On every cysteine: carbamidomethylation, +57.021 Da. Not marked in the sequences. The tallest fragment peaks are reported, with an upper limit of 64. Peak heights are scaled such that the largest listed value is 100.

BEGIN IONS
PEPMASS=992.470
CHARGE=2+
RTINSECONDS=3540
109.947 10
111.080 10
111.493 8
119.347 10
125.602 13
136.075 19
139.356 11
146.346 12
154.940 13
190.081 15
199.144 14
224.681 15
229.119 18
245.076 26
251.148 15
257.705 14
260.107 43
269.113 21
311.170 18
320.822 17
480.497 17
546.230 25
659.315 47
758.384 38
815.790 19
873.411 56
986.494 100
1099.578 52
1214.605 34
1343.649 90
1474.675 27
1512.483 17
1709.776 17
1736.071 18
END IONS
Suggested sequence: ASYSHLVDILDEMQISY
Match confidence: 0.99
Elemental formula: C88H134N20O30S; Theoretical neutral mass: 1982.9295 Da; Share of listed intensity explained: 70%; Bonds covered: 10 of 16; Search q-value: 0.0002; Termini: one end was not made by the enzyme
Assigned peaks: Y immonium at 136.075, internal-DI at 229.119, internal-DE at 245.076, internal-HL at 251.148, internal-MQ at 260.107, y2 at 269.113, b5 at 546.230, b6 at 659.315, b7 at 758.384, b8 at 873.411, b9 at 986.494, b10 at 1099.578, b11 at 1214.605, b12 at 1343.649, b13 at 1474.675

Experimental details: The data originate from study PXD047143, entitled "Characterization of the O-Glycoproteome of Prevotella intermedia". Origin (species): Prevotella intermedia ATCC 25611 = DSM 20706. Sample details: strain: ATCC 25611. The proteins were cleaved with trypsin. Data acquired on Orbitrap Fusion Lumos.